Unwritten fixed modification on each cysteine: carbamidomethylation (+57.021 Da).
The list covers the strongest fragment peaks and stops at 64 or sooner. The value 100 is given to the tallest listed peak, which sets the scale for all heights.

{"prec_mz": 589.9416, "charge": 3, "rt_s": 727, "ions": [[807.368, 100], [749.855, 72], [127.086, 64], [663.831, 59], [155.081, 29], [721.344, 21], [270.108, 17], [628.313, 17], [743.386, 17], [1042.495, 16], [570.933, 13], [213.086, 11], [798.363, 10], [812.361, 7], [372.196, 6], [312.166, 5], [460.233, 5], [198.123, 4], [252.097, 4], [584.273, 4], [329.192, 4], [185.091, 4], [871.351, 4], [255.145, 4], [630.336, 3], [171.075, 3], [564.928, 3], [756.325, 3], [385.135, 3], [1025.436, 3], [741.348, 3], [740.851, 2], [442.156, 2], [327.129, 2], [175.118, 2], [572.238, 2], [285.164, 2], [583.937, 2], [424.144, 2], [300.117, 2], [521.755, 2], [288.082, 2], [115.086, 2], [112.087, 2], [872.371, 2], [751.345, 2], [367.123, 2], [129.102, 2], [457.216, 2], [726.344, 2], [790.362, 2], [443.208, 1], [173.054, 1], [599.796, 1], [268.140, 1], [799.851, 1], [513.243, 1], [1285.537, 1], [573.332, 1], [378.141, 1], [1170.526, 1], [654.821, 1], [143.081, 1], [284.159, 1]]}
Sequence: GPN[+0.9840]GDSGRPGEP[+15.9949]GLMGPR - 95%
Mods: deamidation on N3 and oxidation on P12
Chemical formula: C71H114N24O27S
Monoisotopic mass: 1766.8006 Da
Precursor error: +1.3 ppm
Matched intensity: 85%
Cleavages seen: 10 of 17
Observed mass: 1766.803 Da
Residues the ladder does not order: S6-E11, G13-L14, G16-P17
Matched peaks: 112.09 [R-NH3 immonium], 127.09 [a2+], 143.08 [internal P[+15.9949]G-CO], 155.08 [b2+], 171.08 [internal P[+15.9949]G], 173.05 [internal N[+0.9840]G], 175.12 [y1+], 185.09 [internal PN[+0.9840]-CO], 213.09 [internal PN[+0.9840]], 252.10 [b3-H2O+], 255.15 [y2-NH3+], 270.11 [b3+], 284.16 [internal P[+15.9949]GL], 288.08 [internal N[+0.9840]GD], 300.12 [internal GEP[+15.9949]], 312.17 [y3-NH3+], 327.13 [b4+], 329.19 [y3+], 372.20 [y7++], 385.14 [internal PN[+0.9840]GD], 424.14 [b5-H2O+], 442.16 [b5+], 443.21 [y4-NH3+], 460.23 [y4+], 570.93 [y17+++], 583.94 [precursor-H2O+++], 584.27 [precursor-H2O+++ iso1], 630.34 [y6+], 654.82 [y13-H2O++], 663.83 [y13++], 721.34 [y14++], 740.85 [y15-H2O++], 741.35 [y15-NH3++], 743.39 [y7+], 749.86 [y15++], 798.36 [y16-H2O++], 807.37 [y16++]

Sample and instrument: Protein cleavage by trypsin. The spectra were recorded on Orbitrap Exploris 480.